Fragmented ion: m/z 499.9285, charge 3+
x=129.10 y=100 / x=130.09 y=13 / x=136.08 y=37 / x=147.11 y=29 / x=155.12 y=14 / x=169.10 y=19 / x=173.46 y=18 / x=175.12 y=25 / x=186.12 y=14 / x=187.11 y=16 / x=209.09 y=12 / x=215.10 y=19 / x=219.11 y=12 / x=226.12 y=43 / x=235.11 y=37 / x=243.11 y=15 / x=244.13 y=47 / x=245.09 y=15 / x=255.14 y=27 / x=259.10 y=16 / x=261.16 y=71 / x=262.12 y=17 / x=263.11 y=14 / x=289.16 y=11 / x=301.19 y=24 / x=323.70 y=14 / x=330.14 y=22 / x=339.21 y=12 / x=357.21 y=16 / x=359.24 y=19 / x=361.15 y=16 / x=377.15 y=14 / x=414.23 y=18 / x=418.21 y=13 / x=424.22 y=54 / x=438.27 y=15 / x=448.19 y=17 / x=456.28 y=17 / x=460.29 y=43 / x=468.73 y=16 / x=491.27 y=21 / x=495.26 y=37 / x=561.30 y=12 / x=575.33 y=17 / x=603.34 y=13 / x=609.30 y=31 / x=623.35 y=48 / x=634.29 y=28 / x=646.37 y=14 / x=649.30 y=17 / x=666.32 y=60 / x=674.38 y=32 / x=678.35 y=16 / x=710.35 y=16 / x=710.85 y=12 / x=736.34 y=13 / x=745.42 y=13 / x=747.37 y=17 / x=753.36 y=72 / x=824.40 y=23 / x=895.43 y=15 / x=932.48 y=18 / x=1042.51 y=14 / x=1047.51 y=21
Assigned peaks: 147.11 y1 +K, 261.16 y2 +N, 424.22 y3 +Y, 495.26 y4 +A, 609.30 y5 +N, 666.32 y6 +G, 753.36 y7 +S, 824.40 y8 +A, 895.43 y9 +A, 1042.51 y10 +F, 215.10 b2 +VD, 456.28 b4 +KI, 603.34 b5 +F, 674.38 b6 +A, 745.42 b7 +A, 129.10 y1-H2O, 130.09 y1-NH3, 244.13 y2-NH3, 649.30 y6-NH3, 736.34 y7-NH3, 438.27 b4-H2O, 187.11 a2, 219.11 internal FA, 235.11 internal AY, 243.11 internal GNA, 330.14 internal ASGN, 357.21 internal DKI, 136.08 Imm-Y
Candidates, best first:
#1 VDKIFAASGNAYNK	99%
Modified residues: none
Elemental formula: C67H104N18O21
Theoretical neutral mass: 1496.7623 Da
Precursor mass error: +0.9 ppm
Explained intensity: 55%
Backbone bonds with an ion: 11 of 13
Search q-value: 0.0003
Protein: Phosphoribosylamine--glycine ligase (purD, Q8REV7)
Position in protein: 25-38
Protein's organism: Fusobacterium nucleatum
Residues the ladder does not order: V1-D2, K3-I4

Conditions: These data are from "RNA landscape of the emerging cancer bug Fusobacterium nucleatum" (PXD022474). The sample was taken from Fusobacterium nucleatum subsp. nucleatum ATCC 23726. Sample conditions: strain: ATCC 23726. The digestion used trypsin. Mass spectrometer Orbitrap Fusion, fragmentation HCD.